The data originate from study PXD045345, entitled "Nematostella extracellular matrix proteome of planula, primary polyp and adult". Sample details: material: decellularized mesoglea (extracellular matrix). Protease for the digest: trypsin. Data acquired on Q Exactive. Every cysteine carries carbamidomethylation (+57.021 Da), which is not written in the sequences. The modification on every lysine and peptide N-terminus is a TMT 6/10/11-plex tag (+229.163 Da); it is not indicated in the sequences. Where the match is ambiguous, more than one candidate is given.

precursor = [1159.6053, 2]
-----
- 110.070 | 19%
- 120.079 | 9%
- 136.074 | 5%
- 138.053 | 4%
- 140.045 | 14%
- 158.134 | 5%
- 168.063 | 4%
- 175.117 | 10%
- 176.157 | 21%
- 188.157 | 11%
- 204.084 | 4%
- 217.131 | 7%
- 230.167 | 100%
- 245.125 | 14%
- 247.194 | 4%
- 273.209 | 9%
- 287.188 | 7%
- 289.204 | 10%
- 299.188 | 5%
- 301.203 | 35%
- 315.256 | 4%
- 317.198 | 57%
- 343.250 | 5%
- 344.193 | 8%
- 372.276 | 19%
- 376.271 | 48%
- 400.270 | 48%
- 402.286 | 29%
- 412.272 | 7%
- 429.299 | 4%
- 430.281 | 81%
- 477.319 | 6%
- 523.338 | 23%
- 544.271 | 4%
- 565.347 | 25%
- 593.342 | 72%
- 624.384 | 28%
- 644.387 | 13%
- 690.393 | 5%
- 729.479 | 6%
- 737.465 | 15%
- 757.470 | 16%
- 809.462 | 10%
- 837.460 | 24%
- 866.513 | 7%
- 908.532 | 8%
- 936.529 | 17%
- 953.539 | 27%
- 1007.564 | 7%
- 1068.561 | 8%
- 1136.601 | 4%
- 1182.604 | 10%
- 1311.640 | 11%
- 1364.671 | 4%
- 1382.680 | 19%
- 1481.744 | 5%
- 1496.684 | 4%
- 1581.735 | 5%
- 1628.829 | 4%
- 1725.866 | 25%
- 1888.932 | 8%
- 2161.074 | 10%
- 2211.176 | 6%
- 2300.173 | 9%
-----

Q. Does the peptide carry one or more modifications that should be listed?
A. No, there is none to report.

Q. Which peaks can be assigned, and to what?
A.
- y1, 376.271
- y2, 523.338
- y3, 624.384
- y4, 737.465
- y5, 866.513
- y6, 953.539
- y7, 1068.561
- y8, 1182.604
- y9, 1311.640
- y10, 1382.680
- y11, 1481.744
- y12, 1628.829
- y13, 1725.866
- y14, 1888.932
- b1, 317.198
- b2, 430.281
- b3, 593.342
- b4, 690.393
- b5, 837.460
- b6, 936.529
- b7, 1007.564
- b8, 1136.601
- b12, 1581.735
- y10-H2O, 1364.671
- b2-H2O, 412.272
- a1, 289.204
- a2, 402.286
- a3, 565.347
- a5, 809.462
- a6, 908.532
- int. PF-CO, 217.131
- int. PF, 245.125
- int. PFV, 344.193
- int. PFVAE, 544.271
- imm F, 120.079
- imm Y, 136.074
- cleaved tag, 230.167

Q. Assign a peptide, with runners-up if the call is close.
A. SIYPFVAENDSELTFK [very likely]